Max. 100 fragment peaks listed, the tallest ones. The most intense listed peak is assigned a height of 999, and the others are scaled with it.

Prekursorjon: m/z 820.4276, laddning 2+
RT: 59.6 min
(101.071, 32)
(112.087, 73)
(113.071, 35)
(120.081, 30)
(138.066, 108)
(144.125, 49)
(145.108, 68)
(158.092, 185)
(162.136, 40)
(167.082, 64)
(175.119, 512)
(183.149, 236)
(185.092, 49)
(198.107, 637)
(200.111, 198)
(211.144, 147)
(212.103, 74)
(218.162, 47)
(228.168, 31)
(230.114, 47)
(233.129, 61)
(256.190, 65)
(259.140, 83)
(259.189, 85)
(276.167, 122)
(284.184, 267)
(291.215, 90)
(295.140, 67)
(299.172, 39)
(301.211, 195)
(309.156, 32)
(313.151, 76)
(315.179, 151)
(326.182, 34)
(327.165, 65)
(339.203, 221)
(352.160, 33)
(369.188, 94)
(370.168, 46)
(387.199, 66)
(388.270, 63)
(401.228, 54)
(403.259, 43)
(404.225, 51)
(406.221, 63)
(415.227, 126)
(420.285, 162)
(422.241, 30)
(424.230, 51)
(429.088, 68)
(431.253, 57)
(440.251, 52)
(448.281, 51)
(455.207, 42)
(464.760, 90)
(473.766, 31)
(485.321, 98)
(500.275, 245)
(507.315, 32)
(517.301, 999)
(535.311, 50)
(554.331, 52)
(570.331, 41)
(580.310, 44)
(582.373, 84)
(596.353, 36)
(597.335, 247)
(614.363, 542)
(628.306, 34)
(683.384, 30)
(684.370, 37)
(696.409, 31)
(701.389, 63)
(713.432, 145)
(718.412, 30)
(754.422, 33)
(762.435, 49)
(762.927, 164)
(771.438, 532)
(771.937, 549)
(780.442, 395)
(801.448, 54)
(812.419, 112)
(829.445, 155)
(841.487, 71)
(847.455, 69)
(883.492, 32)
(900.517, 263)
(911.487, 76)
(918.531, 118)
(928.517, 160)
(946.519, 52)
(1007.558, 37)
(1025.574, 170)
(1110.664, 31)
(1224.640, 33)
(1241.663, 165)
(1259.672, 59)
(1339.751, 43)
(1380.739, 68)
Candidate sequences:
* (+144.10)-RFSPS(+79.97)QVPIQTR [0.85]
* (+144.10)-RFS(+79.97)PSQVPIQTR [0.15]
These differ only in where the modification sits.
Modified residues: an iTRAQ 4-plex tag on the N-terminus and phosphorylation on S5
Molecular formula: C66[13C]3H115N21[15N]O22P
Error: +2.5 ppm
Share of listed intensity explained: 49%
Backbone bonds with an ion: 9 of 11
Species: Homo sapiens
Observed mass: 1638.841 Da
Order not shown by the fragments: P4-S5, P8-I9
Annotated peaks under the best match:
101.071,imm. Q
112.087,imm. R-NH3
120.081,imm. F
145.108,whole tag
158.092,y1-NH3
167.082,internal-SP-H2O
175.119,y1
183.149,internal-PI-CO
185.092,internal-SP
211.144,internal-PI
212.103,internal-QT-H2O
230.114,internal-QT
259.140,y2-NH3
276.167,y2
301.211,b1
339.203,internal-PIQ
387.199,y3-NH3
404.225,y3
415.227,b6-H3PO4++
420.285,a2
431.253,b2-NH3
440.251,internal-PIQT
448.281,b2
455.207,b6-H2O++
464.760,b7-H3PO4++
507.315,a3
535.311,b3
596.353,y5-H2O
597.335,y5-NH3
614.363,y5
696.409,y6-NH3
701.389,b5-H3PO4
713.432,y6
771.438,precursor-H3PO4++
771.937,precursor-H3PO4++ isotope
829.445,b6-H3PO4
841.487,y7
928.517,b7-H3PO4
1007.558,y9-H3PO4
1025.574,b8-H3PO4
1241.663,y11-H3PO4

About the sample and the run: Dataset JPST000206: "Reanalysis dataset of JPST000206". The biological source of the sample is Homo sapiens. Experimental condition: strain: HCT116; material: cells; extract: IMAC phosphopeptide enrichment; itraq mix: metastatic clone (116, 117) and non-metastatic parent clone (114, 115). Protein digestion was performed with trypsin. Spectra from LTQ Orbitrap Velos.